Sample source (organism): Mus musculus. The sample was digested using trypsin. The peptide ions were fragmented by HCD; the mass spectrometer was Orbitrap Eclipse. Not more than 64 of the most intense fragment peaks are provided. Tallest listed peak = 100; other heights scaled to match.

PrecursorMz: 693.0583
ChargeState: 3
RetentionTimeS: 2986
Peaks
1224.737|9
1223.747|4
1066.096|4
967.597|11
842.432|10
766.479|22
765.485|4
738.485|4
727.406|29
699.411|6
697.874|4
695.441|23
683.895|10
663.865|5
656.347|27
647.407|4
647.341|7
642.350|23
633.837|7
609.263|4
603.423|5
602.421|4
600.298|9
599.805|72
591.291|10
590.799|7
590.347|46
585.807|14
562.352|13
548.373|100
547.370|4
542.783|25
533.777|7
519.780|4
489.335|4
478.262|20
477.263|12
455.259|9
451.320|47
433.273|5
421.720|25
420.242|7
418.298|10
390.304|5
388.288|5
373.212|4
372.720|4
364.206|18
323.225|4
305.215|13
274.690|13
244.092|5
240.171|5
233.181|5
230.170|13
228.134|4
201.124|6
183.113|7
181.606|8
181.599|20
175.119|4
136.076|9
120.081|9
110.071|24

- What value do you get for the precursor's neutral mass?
  2076.153 Da. Working: subtract the proton mass 1.00728 from the m/z, then multiply by 3.

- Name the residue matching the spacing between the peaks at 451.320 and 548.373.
  Measured gap 97.053 versus residue mass 97.053: a match to proline (P).

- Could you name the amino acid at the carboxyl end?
  Residue: lysine (K).

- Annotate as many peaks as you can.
  110.071 (imm. H) | 120.081 (imm. F) | 228.134 (int NI) | 244.092 (int EN) | 274.690 (y2 2+) | 305.215 (whole tag) | 364.206 (b4 2+) | 420.242 (b1) | 421.720 (b5 2+) | 451.320 (y1) | 477.263 (b2) | 478.262 (b6 2+) | 533.777 (b7-H2O 2+) | 542.783 (b7 2+) | 548.373 (y2) | 562.352 (a3) | 590.347 (b3) | 590.799 (b8-H2O 2+) | 591.291 (b8-NH3 2+) | 599.805 (b8 2+) | 647.341 (b9-H2O 2+) | 656.347 (b9 2+) | 695.441 (y3) | 699.411 (a4) | 727.406 (b4) | 766.479 (y4) | 842.432 (b5)

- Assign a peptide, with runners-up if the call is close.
  1) (tmtpro)-DGIHN(deam)LENIAFPK(tmtpro), 99%

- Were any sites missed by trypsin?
  None were missed.

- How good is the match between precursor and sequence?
  +1.4 ppm, based on a calculated m/z of 693.0573.